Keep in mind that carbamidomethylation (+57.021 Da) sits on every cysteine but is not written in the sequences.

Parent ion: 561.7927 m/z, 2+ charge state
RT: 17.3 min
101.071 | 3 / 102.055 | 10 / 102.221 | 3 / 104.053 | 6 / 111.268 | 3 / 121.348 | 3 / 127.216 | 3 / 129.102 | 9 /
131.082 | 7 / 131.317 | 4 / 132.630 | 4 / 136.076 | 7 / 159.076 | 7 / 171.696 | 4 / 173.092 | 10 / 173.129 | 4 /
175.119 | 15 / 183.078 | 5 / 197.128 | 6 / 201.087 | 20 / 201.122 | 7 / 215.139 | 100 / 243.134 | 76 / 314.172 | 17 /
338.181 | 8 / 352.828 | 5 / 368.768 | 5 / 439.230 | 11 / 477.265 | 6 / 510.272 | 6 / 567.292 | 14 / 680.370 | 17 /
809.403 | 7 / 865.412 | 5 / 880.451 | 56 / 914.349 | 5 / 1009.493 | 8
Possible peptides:
1) LEAEIQTYR: very high, 99%
Bond coverage: 8 of 8
Order not fixed by the main ion series: none
Peak annotations: 101.071 (imm Q), 102.055 (imm E), 136.076 (imm Y), 173.092 (int(EA-28)), 175.119 (y1), 183.078 (int(EA-18)), 201.087 (int(EA)), 215.139 (a2), 243.134 (b2), 314.172 (b3), 338.181 (y2), 439.230 (y3), 567.292 (y4), 680.370 (y5), 880.451 (y7), 1009.493 (y8)

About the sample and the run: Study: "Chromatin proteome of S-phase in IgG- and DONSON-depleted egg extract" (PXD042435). The biological material was derived from Xenopus laevis. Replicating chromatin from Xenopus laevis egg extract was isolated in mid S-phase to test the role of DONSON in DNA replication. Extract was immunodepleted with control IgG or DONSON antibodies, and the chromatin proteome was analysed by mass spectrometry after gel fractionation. Conditions of this sample: material: egg extract replicating chromatin; fraction: band 09. The protease used was trypsin. Instrument for these spectra: Orbitrap Fusion Lumos.